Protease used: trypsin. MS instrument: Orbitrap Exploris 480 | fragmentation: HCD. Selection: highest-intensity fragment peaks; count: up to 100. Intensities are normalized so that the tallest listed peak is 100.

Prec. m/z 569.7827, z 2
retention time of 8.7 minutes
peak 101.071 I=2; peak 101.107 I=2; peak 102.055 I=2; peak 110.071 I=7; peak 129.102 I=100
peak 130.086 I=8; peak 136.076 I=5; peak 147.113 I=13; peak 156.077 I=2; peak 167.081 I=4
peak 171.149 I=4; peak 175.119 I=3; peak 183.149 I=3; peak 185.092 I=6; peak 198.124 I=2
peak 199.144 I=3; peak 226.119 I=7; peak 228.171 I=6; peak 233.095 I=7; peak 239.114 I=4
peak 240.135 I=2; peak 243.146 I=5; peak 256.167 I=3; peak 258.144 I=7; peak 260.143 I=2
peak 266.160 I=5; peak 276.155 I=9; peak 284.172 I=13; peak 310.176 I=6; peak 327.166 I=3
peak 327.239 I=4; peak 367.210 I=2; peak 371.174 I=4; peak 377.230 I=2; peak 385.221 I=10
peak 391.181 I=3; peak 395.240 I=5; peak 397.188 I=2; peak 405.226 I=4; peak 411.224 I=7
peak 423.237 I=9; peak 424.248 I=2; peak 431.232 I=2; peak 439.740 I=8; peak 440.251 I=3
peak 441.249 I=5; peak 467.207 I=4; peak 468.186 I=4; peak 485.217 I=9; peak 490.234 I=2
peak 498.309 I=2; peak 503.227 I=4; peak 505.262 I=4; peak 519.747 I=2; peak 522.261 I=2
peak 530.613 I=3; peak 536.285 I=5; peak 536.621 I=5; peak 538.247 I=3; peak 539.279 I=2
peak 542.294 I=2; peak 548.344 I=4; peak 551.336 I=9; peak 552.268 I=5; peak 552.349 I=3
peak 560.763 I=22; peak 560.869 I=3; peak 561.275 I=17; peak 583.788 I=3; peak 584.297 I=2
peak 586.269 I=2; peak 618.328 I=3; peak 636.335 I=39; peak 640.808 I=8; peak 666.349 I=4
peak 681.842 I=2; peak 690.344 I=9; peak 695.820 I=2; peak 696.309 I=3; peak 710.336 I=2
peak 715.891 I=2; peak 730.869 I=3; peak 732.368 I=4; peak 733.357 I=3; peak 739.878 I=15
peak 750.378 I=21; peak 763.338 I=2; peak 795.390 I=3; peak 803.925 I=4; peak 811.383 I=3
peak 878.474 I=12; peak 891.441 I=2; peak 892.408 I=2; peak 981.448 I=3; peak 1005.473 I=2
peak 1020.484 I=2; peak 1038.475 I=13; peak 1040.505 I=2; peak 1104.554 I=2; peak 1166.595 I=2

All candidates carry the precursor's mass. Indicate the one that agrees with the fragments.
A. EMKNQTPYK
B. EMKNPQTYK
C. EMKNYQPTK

Pick B, EMKNPQTYK.

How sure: almost certain
Explained peaks:
| m/z | ion |
|---|---|
| 147.113 | y1 |
| 310.176 | y2 |
| 411.224 | y3 |
| 539.279 | y4 |
| 636.335 | y5 |
| 750.378 | y6 |
| 878.474 | y7 |
| 439.740 | y7^2 |
| 505.262 | y8^2 |
| 503.227 | b4 |
| 129.102 | y1-18 |
| 130.086 | y1-17 |
| 522.261 | y4-17 |
| 618.328 | y5-18 |
| 732.368 | y6-18 |
| 733.357 | y6-17 |
| 431.232 | y7-17^2 |
| 371.174 | b3-18 |
| 485.217 | b4-18 |
| 811.383 | b7-18 |
| 102.055 | a1 |
| 233.095 | a2 |
| 327.166 | PQT internal |
| 101.071 | Q immonium |
| 101.107 | K immonium |
| 136.076 | Y immonium |